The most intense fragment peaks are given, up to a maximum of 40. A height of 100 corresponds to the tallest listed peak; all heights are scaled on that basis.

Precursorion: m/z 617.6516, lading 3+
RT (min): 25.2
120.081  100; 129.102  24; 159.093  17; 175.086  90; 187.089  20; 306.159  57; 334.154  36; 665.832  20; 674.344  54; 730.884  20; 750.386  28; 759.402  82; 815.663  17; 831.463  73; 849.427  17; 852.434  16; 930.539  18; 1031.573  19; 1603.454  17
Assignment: FWGLGSDGTVGANKNSIK (0.90)
Modifications: none
Chemical formula: C82H127N23O26
Bonds covered: 7 of 17
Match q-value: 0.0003
From protein: Pyruvate:ferredoxin oxidoreductase (nifJ, A0A4P9C5U9)
Location: 421-438
Taxon: Eubacterium maltosivorans
Precursor neutral mass: 1849.933 Da
Stretches of unproven order: G5-G8, G11-K18
Marked peaks: y8 831.46, y9 +V 930.54, y10 +T 1031.57, y14^2 674.34, y15^2 +L 730.88, y16^2 +G 759.40, y17^2 +W 852.43, b2 +FW 334.15, y1-18 129.10, y14-17^2 665.83, y16-18^2 750.39, a2 306.16, imm(F) 120.08, imm(W) 159.09

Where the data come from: Sample origin: Eubacterium maltosivorans. Sample conditions: material: cells; medium: basal medium with 2.5 g/L peptone and 2.5 g/L yeast extract; treatment: carnitine; dose: 20 mM; time: late exponential phase. For digestion, trypsin was used. Note that the data were acquired on Orbitrap Exploris 480 with HCD fragmentation.